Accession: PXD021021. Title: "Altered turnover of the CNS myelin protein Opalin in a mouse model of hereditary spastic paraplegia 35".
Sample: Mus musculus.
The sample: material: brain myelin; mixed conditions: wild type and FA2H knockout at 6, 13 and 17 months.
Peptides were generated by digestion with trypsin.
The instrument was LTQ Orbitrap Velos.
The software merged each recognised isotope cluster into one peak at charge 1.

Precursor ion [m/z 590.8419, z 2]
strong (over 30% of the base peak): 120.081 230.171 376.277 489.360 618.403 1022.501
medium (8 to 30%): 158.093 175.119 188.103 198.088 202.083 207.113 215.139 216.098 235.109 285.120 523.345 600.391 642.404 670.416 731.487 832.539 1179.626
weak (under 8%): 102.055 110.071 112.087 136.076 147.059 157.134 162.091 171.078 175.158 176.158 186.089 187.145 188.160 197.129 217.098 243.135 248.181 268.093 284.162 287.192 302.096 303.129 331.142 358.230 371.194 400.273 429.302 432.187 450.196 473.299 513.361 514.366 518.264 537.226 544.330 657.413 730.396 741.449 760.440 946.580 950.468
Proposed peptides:
#1 FSNTLELK[+229.1629] [99%]
Mods: a TMT 6/10/11-plex tag on K8
Intensity explained: 64%
Backbone bonds with an ion: 6 of 7
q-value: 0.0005
Protein's organism: Mus musculus
Neutral mass: 1179.669 Da
Annotated peaks: 120.08 -> Imm-F | 376.28 -> y1 | 618.40 -> y3 | 230.17 -> cleaved tag | 489.36 -> y2 | 731.49 -> y4 | 207.11 -> a2 | 235.11 -> b2 | 198.09 -> int(NT-H2O) | 285.12 -> int(SNT-H2O) | 216.10 -> int(NT) | 215.14 -> int(TL) | 832.54 -> y5 | 202.08 -> int(SN) | 600.39 -> y3-H2O | 188.10 -> int(NT-CO) | 187.15 -> int(TL-CO) | 432.19 -> b4-H2O | 102.06 -> Imm-E | 243.14 -> int(LE) | 197.13 -> int(TL-H2O) | 217.10 -> b2-H2O | 303.13 -> int(SNT) | 331.14 -> b3-H2O | 946.58 -> y6 | 450.20 -> b4